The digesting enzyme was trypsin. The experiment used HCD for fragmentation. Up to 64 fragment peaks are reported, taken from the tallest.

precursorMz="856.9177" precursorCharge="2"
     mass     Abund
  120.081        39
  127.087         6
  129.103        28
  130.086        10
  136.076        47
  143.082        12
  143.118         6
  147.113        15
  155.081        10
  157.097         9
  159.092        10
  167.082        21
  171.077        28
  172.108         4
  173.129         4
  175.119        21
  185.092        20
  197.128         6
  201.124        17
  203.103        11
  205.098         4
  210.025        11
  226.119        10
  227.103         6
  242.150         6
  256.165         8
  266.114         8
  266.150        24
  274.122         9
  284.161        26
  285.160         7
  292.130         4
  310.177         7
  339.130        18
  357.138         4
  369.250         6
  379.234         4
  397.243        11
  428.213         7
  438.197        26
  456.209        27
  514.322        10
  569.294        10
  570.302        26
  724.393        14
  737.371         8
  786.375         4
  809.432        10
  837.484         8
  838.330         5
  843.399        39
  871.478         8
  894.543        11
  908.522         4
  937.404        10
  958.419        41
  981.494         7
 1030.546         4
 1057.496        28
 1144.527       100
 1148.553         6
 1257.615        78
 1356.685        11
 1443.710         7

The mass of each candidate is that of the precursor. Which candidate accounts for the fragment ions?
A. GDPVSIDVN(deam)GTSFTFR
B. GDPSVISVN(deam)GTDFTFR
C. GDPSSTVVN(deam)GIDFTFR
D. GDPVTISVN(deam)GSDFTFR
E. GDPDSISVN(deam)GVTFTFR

GDPSVISVN(deam)GTDFTFR (B).

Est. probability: 90%
Assignments:
mz,ion
1144.527,y_10
1257.615,y_11
958.419,y_8
120.081,imm. F
843.399,y_7
1057.496,y_9
456.209,b_5
284.161,internal-PSV
570.302,y_4
438.197,b_5-H2O
266.150,internal-PSV-H2O
175.119,y_1
167.082,internal-PS-H2O
185.092,internal-PS
339.130,b_4-H2O
201.124,internal-IS
397.243,internal-PSVI
1356.685,y_12
569.294,b_6
157.097,internal-PS-CO
737.371,b_8-H2O
428.213,a_5
1443.710,y_13
173.129,internal-IS-CO
786.375,y_6
357.138,b_4